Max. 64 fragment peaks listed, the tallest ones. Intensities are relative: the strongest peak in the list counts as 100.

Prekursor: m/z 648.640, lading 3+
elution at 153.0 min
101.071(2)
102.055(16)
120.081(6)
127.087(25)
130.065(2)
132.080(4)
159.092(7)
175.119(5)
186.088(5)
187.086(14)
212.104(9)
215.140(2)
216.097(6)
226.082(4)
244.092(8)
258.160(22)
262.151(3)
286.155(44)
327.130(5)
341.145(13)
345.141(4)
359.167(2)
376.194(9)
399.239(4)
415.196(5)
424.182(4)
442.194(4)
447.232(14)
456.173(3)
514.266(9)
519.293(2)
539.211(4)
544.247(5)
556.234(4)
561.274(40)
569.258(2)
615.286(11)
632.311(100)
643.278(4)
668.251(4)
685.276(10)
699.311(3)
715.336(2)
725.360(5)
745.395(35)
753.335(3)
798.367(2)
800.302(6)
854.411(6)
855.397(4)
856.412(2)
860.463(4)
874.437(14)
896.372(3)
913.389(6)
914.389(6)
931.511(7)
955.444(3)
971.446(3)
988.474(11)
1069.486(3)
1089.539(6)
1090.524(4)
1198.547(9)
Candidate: VWLDPNETNEIANANSR as its M+1 isotope
Confidence: probable, 85%
Next best: none of these (unlikely, 15%)
Modifications: none; Formula: C82H127N25O30; Protein: Large ribosomal subunit protein eL19 (RPL19, P84098); Position in protein: 22-38; Species: Homo sapiens; Residues whose order the peaks leave open: V1-W2, P5-N6
Explained peaks:
ion	m/z
y6	632.31
b2	286.16
y5	561.27
y7	745.40
a2	258.16
E immonium	102.06
y8	874.44
y4	447.23
internal PNE	341.15
y9	988.47
y6-17	615.29
internal PNETNE	685.28
internal PN	212.10
b10	1198.55
y3	376.19
b4	514.27
internal NE	244.09
W immonium	159.09
b7	854.41
internal TN	216.10
y1	175.12
internal WLD	415.20
y5-17	544.25
b6	725.36
internal DPN	327.13
internal AN	186.09
internal PNETN	556.23
internal NE-18	226.08
b3	399.24
internal NET	345.14
internal PNET	442.19
y2	262.15
b9	1069.49
b8	955.44
internal DPNE	456.17
y9-17	971.45
y3-17	359.17
y13^2	715.34

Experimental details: This sample is of Homo sapiens origin. The sample: strain: MCF7; material: cell line. The peptides come from proteins digested with trypsin. Fragmentation type: HCD.